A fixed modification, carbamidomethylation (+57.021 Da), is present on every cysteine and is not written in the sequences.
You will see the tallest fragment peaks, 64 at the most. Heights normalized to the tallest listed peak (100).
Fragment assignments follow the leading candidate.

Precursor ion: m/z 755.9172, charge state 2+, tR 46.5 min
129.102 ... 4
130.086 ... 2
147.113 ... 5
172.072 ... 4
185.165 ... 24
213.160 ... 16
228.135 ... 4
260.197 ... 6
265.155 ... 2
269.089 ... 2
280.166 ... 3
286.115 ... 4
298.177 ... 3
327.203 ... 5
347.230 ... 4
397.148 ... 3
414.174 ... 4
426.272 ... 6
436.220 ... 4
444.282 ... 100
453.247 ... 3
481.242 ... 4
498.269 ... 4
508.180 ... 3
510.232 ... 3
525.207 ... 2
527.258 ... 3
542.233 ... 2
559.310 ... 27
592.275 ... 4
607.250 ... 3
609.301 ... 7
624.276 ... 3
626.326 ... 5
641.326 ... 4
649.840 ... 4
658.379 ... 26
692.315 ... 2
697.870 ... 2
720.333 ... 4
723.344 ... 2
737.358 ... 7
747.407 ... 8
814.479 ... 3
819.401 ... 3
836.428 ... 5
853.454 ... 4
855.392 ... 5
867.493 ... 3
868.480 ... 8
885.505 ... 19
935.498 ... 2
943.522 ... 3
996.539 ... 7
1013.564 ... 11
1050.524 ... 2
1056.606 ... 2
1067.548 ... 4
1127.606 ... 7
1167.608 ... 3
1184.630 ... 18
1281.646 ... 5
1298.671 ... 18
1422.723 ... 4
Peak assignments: 147.113 [y1 +K], 260.197 [y2 +L], 347.230 [y3 +S], 444.282 [y4 +P], 559.310 [y5 +D], 658.379 [y6 +V], 885.505 [y8 +QV], 1013.564 [y9 +Q], 1127.606 [y10 +N], 1184.630 [y11 +G], 1298.671 [y12 +N], 649.840 [y12++], 213.160 [b2 +VL], 327.203 [b3 +N], 498.269 [b5 +GN], 626.326 [b6 +Q], 853.454 [b8 +QV], 1067.548 [b10 +VD], 129.102 [y1-H2O], 130.086 [y1-NH3], 426.272 [y4-H2O], 867.493 [y8-H2O], 868.480 [y8-NH3], 996.539 [y9-NH3], 1167.608 [y11-NH3], 1281.646 [y12-NH3], 641.326 [y12-NH3++], 697.870 [y13-NH3++], 481.242 [b5-NH3], 609.301 [b6-NH3], 737.358 [b7-NH3], 836.428 [b8-NH3], 935.498 [b9-NH3], 1050.524 [b10-NH3], 185.165 [a2], 747.407 [prec-NH3++], 172.072 [internal NG], 228.135 [internal LN], 280.166 [internal PSL-H2O], 286.115 [internal NGN], 298.177 [internal PSL], 414.174 [internal NGNQ]
Assignment: VLNGNQQVVDPSLK
Match probability: 0.99
Other possibilities: none in contention
Elemental formula: C65H111N19O22; Calculated mass: 1509.8151 Da; Precursor error: +3.1 ppm; Explained intensity: 86%; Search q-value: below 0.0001; Protein match: Nuclear FMR1 interacting protein 2 (LOC100757378, A0A8C2MPD8)

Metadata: Origin (species): Cricetulus griseus. Sample conditions: strain: CHO-K1GS (non-antibody producing); material: cell pellet; medium: CD FortiCHO with 4 mM L-glutamine; treatment: cycloheximide before harvest; dose: 100 µg/ml for 5 min; time: 96 h (exponential phase). Protein digestion was performed with trypsin. How were the spectra acquired? On Orbitrap Eclipse, using HCD.